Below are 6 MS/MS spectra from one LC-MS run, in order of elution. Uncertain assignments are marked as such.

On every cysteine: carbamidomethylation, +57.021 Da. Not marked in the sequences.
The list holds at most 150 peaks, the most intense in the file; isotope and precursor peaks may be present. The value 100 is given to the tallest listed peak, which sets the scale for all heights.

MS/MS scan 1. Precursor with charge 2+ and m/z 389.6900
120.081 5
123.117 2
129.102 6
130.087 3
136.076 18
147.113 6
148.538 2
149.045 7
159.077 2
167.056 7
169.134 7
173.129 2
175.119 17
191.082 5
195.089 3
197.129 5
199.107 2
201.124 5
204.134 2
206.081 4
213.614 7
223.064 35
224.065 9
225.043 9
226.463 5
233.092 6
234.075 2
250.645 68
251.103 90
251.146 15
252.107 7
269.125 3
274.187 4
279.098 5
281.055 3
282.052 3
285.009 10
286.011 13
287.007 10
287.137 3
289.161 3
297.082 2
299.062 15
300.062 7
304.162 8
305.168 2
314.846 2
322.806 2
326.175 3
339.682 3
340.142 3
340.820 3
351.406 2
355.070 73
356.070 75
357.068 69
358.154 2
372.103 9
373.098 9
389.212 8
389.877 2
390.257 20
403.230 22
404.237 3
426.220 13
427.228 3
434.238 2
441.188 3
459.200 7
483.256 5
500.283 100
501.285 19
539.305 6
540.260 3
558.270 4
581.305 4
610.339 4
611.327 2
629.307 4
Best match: no peptide assigned
Observed mass: 777.365 Da

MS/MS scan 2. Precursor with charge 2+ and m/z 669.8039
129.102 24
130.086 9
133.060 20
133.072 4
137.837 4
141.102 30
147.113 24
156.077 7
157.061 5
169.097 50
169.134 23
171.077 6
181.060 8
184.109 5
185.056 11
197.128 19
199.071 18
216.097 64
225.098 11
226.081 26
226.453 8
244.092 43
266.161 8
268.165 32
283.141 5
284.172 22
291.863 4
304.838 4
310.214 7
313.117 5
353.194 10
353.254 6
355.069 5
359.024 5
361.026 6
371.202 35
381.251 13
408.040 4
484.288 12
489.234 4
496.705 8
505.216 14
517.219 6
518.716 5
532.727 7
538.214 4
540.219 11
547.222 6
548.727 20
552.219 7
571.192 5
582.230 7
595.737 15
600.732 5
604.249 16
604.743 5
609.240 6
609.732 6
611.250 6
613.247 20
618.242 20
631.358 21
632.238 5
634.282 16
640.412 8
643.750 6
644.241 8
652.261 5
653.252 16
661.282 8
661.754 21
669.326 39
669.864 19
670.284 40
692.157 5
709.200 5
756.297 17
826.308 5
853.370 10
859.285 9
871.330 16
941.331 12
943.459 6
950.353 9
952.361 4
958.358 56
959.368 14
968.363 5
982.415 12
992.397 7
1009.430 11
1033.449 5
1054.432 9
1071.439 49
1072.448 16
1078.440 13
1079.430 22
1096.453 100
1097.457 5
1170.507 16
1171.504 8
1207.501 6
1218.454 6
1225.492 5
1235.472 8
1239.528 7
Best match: no reliable match
Observed mass: 1337.593 Da

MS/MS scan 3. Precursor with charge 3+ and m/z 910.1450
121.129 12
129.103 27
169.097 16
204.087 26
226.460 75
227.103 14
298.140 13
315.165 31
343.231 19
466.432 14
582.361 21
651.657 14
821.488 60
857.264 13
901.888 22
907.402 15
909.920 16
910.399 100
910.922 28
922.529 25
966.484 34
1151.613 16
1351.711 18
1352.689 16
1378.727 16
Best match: TAAAAPAEKPAATEAPEASATPAAPAAPVK
ID confidence: 60%
Observed mass: 2727.413 Da
Assigned peaks: y3 = 343.23; y6 = 582.36; y9 = 821.49; y10 = 922.53; b4 = 315.17; b13 = 1151.61; b15 = 1351.71; y1-H2O = 129.10; internal-PAE = 298.14

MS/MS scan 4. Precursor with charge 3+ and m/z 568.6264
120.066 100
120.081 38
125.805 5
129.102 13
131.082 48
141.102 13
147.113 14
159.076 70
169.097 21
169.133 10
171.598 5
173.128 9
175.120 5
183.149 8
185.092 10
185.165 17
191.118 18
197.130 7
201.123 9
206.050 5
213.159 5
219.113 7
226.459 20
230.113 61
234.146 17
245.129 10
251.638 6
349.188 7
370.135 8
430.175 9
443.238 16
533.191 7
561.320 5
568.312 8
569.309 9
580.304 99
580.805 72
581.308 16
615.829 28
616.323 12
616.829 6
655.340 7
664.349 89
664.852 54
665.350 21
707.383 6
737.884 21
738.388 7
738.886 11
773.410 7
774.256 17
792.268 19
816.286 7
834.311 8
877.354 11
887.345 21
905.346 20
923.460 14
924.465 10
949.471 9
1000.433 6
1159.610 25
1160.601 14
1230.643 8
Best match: none found
Observed mass: 1702.857 Da

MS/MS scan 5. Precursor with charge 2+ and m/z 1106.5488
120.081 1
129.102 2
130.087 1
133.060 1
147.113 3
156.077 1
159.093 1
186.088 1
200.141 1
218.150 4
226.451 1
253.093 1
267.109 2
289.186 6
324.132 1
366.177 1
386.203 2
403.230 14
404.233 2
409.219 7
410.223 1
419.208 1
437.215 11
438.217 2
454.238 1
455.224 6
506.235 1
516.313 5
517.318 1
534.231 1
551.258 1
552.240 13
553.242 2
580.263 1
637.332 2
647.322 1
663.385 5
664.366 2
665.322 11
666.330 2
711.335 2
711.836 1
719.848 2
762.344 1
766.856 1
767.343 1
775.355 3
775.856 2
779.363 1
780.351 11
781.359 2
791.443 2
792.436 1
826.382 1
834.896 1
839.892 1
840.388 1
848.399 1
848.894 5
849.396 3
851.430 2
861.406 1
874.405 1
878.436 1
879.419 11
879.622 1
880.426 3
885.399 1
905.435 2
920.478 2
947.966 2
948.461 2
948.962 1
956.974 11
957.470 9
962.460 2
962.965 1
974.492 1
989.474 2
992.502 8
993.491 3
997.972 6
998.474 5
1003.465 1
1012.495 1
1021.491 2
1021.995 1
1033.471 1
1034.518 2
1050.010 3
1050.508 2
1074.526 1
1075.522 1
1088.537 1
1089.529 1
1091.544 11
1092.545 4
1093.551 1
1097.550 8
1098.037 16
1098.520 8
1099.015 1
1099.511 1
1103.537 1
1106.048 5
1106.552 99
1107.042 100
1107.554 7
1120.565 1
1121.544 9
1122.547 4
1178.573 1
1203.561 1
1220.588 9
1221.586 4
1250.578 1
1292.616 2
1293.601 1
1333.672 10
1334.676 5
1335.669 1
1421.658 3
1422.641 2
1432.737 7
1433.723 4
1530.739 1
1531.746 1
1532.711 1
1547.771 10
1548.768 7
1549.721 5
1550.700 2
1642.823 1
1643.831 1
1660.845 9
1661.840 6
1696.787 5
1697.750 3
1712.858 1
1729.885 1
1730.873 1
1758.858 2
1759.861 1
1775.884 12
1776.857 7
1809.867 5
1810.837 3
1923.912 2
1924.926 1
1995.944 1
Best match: unassigned
Observed mass: 2211.083 Da

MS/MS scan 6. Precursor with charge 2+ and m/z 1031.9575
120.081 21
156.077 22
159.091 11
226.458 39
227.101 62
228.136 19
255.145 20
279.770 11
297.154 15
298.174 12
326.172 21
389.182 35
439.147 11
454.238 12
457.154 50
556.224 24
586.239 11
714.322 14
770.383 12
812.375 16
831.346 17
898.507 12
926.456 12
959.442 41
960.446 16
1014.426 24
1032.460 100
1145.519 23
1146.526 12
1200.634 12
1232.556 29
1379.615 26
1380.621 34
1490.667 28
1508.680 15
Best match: no reliable match
Observed mass: 2061.900 Da

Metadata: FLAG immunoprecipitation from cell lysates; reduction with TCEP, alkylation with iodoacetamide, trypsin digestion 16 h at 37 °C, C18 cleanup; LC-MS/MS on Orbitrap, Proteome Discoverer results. Experimental condition: organism: Mycobacterium smegmatis; material: cell lysate immunoprecipitate; treatment: anti-FLAG pull-down; time: 12 h growth. The digestion used trypsin. Fragmentation was carried out by HCD, with orbitrap as the instrument.